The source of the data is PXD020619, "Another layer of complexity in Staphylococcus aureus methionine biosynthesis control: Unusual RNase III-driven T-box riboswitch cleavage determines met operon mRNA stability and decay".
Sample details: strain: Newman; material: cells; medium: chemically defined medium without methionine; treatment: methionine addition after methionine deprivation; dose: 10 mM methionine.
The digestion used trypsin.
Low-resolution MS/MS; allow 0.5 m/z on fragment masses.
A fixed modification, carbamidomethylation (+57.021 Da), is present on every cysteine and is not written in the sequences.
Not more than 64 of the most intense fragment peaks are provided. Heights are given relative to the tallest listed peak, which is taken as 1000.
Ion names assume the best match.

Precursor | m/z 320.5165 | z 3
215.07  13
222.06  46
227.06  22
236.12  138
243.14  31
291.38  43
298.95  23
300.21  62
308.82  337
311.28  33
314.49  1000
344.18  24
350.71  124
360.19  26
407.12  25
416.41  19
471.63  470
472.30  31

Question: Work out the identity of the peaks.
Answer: 236.12 y4^2+ or b4-H2O^2+ | 243.14 b2-NH3 | 300.21 y5^2+ | 314.49 prec-H2O^3+ | 344.18 b3-NH3 | 350.71 y6^2+ | 471.63 y4

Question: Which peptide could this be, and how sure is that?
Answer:
1. QMTQPVKK: confident, 99%

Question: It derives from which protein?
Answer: Dihydrolipoyl dehydrogenase (pdhD, P0A0E8), residues 218 to 225; the same sequence is also encoded elsewhere (other genes: 4).

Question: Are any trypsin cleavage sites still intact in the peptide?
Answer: Cleavage was missed after K7, for a total of 1.